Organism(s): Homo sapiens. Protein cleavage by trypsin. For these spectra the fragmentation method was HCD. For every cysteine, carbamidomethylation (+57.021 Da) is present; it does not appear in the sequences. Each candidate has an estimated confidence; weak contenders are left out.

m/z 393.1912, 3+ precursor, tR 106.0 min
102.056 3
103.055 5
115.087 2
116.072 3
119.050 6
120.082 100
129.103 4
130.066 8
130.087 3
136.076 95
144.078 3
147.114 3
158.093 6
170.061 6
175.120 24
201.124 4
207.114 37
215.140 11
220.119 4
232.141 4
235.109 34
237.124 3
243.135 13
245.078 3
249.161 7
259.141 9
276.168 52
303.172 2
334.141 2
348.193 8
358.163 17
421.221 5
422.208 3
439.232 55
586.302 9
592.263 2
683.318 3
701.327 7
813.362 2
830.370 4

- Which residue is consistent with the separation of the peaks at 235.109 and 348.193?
  The spacing of 113.084 matches leucine or isoleucine (L/I), whose residue mass is 113.084.

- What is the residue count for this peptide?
  9 residues long.

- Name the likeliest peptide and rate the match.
  #1 AYLEDFYTR, probability 99%

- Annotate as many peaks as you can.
  175.120 = y1 +R | 276.168 = y2 +T | 439.232 = y3 +Y | 220.119 = y3++ | 586.302 = y4 +F | 701.327 = y5 +D | 830.370 = y6 +E | 235.109 = b2 +AY | 348.193 = b3 +L | 592.263 = b5 +ED | 158.093 = y1-NH3 | 259.141 = y2-NH3 | 421.221 = y3-H2O | 422.208 = y3-NH3 | 683.318 = y5-H2O | 207.114 = a2 | 215.140 = internal LE-CO | 243.135 = internal LE | 245.078 = internal ED | 358.163 = internal LED | 102.056 = immonium E | 120.082 = immonium F | 136.076 = immonium Y

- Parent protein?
  Peroxisomal sarcosine oxidase (PIPOX, Q9P0Z9), residues 58 to 66.

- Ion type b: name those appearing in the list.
  b2, b3 and b5.